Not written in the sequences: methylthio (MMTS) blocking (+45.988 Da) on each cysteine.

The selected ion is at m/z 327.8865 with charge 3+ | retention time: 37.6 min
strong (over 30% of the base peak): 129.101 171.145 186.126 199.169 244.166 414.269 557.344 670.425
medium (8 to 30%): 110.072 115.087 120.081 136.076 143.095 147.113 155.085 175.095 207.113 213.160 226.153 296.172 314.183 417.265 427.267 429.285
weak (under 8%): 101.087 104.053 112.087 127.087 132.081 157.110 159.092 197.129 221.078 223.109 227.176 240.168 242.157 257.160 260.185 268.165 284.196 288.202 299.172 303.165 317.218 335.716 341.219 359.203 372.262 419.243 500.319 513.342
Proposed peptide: VVILGAGKPK
Certainty: 0.98
Modifications: none | Theoretical neutral mass: 980.6383 Da | Matched intensity: 38% | Bond coverage: 7 of 9 | Measured neutral mass: 980.638 Da | Order not fixed by the main ion series: V1-I3
Peaks accounted for: 129.101 = y1-H2O, 147.113 = y1, 244.166 = y2, 257.160 = int(AGK), 284.196 = int(ILG), 299.172 = int(LGAG), 314.183 = int(GAGK), 335.716 = y7++, 372.262 = y3, 429.285 = y4, 500.319 = y5, 557.344 = y6, 670.425 = y7

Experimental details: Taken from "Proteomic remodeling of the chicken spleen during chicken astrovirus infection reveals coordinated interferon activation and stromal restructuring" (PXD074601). The biological source of the sample is Gallus gallus. The study asks how chicken astrovirus infection, linked to white chick syndrome, changes the spleen proteome. Twenty-one-day-old specific-pathogen-free White Leghorn chickens were orally infected with the virus or given PBS, and spleens taken 4 days later were compared by label-free quantitative proteomics and integrated with earlier RNA-seq data. Recorded for this sample: strain: specific-pathogen-free White Leghorn; material: spleen; time: 4 days post-infection. enzyme=trypsin. The measurements were made on Q Exactive.